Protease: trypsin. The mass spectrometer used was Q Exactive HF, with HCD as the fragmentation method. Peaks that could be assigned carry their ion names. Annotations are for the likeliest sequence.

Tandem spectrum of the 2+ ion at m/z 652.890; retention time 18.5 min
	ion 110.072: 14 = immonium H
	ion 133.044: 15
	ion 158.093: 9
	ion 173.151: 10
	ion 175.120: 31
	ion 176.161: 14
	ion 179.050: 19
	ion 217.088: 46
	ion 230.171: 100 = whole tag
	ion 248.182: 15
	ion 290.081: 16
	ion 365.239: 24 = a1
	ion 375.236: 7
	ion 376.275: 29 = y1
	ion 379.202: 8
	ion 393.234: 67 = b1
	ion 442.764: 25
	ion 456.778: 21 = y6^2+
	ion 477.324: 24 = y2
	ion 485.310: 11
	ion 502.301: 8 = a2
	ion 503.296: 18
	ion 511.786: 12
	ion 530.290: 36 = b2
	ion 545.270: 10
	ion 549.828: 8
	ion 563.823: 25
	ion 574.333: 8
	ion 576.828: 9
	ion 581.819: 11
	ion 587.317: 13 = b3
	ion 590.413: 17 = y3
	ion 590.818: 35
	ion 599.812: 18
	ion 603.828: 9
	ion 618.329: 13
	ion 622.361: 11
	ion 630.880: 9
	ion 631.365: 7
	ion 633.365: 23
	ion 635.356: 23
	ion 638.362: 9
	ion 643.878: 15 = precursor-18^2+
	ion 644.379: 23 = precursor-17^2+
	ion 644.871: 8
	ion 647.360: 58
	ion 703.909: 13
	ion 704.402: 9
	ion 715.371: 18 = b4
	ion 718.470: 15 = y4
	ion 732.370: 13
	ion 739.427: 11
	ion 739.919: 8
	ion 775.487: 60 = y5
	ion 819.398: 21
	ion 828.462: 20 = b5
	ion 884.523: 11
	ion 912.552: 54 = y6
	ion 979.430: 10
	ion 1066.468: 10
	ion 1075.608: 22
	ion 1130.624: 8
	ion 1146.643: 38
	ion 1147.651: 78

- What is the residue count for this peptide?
  Length: 7 residues.

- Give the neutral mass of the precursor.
  The expression (m/z − 1.00728) × 2 evaluates to 1303.765 Da.

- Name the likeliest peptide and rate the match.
  [TMT6plex]-YHGQLTK[TMT6plex]
Probability correct: 0.99

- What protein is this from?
  Carnitine O-palmitoyltransferase 2, mitochondrial (Cpt2, P18886), residues 538 to 544.

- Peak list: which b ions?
  b1, b2, b3, b4 and b5.

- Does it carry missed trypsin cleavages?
  No.